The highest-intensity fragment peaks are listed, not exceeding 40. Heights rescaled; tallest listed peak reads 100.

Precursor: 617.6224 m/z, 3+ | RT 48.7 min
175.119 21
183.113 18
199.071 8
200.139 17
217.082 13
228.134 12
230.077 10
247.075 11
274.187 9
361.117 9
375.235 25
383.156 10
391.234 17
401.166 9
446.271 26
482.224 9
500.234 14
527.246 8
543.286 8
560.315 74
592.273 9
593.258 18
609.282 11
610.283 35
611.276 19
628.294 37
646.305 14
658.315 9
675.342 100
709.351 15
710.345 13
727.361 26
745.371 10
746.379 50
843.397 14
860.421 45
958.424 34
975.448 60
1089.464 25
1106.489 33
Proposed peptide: QVSETTVMDNADNATVR, probability 0.99
Mods: none; Chemical formula: C73H123N23O31S; Monoisotopic mass: 1849.8476 Da; Precursor error: -1.2 ppm; Cleavages seen: 12 of 16; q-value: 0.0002; Protein match: Putative lipoprotein (PBR_1365, D8DUP2); Observed mass: 1849.845 Da
Marked peaks:
ion	m/z
y1	175.119
y2	274.187
y3	375.235
y4	446.271
y5	560.315
y6	675.342
y7	746.379
y8	860.421
y9	975.448
y10	1106.489
b2	228.134
b6	646.305
b7	745.371
y5-NH3	543.286
y6-NH3	658.315
y8-NH3	843.397
y9-NH3	958.424
y10-NH3	1089.464
b5-H2O	527.246
b6-H2O	628.294
b7-H2O	727.361
a2	200.139
internal SE-H2O	199.071
internal SE	217.082
internal DN	230.077
internal MD	247.075
internal MDN	361.117

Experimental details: Species sampled: Segatella baroniae B14. Sample details: strain: B14; material: cells; medium: M2-B. Enzyme: trypsin. These are HCD spectra acquired on Q Exactive HF.